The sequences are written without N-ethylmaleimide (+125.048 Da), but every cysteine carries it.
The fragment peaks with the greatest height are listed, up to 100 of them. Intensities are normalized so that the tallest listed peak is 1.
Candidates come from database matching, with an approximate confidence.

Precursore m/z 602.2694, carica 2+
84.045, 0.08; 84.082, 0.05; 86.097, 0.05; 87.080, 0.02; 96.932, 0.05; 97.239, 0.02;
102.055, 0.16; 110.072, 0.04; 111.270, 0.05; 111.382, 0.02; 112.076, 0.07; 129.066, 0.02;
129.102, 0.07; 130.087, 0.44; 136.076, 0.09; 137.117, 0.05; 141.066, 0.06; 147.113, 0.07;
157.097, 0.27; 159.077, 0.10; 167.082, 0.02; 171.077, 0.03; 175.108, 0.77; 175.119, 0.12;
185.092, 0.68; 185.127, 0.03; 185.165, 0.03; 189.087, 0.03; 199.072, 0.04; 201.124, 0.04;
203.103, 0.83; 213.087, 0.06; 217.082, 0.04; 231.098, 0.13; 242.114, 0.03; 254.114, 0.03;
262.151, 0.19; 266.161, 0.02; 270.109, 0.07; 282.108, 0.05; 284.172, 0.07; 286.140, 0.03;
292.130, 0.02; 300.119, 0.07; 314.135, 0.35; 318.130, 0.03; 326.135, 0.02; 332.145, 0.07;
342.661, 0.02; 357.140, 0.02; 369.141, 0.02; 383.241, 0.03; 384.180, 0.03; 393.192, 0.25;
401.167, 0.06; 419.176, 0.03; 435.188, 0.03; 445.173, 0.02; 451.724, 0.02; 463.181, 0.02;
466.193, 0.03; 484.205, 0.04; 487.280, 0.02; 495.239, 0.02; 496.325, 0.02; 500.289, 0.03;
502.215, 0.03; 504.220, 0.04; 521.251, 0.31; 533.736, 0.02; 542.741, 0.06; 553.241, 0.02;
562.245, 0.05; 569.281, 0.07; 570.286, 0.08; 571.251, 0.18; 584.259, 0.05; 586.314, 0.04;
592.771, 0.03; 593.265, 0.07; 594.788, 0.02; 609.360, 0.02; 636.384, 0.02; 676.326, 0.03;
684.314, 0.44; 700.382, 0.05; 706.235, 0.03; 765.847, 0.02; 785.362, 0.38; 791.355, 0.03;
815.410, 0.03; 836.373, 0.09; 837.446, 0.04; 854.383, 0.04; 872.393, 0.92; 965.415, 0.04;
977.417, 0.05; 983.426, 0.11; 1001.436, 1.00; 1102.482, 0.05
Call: TTESTYQMSR (99%)
Calculated mass: 1202.5238 Da | Error: +0.4 ppm | Intensity explained: 70% | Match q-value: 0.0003 | From protein: Protein ROP (Rop, Q07327) | Location: 476-485 | Species: Drosophila melanogaster | Precursor neutral mass: 1202.524 Da | Order not fixed by the main ion series: none
Peak annotations: 84.045 = imm(E-H2O) | 102.055 = imm(E) | 136.076 = imm(Y) | 171.077 = ST-H2O internal | 175.108 = a2 | 175.119 = y1 | 185.092 = b2-H2O | 189.087 = ST internal | 199.072 = ES-H2O internal | 203.103 = b2 | 213.087 = TE-H2O internal | 217.082 = ES internal | 231.098 = TE internal | 262.151 = y2 | 292.130 = YQ internal | 300.119 = TES-H2O internal | 314.135 = b3-H2O | 318.130 = TES internal | 332.145 = b3 | 342.661 = y5^2 | 384.180 = y6-H2O^2 | 393.192 = y3 | 401.167 = b4-H2O | 419.176 = b4 | 502.215 = b5-H2O | 504.220 = y4-NH3 | 521.251 = y4 | 542.741 = y9-H2O^2 | 593.265 = precursor-H2O^2 | 684.314 = y5 | 785.362 = y6 | 854.383 = y7-H2O | 872.393 = y7 | 983.426 = y8-H2O | 1001.436 = y8 | 1102.482 = y9

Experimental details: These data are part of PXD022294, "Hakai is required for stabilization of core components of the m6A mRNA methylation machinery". The analysed material came from Drosophila melanogaster. Recorded for this sample: strain: S2R+; material: cells; silac mix: Hakai knockdown (heavy) vs lacZ control knockdown (light), forward. Peptides were produced with trypsin as the protease. Acquisition details: instrument Q Exactive Plus, fragmentation HCD.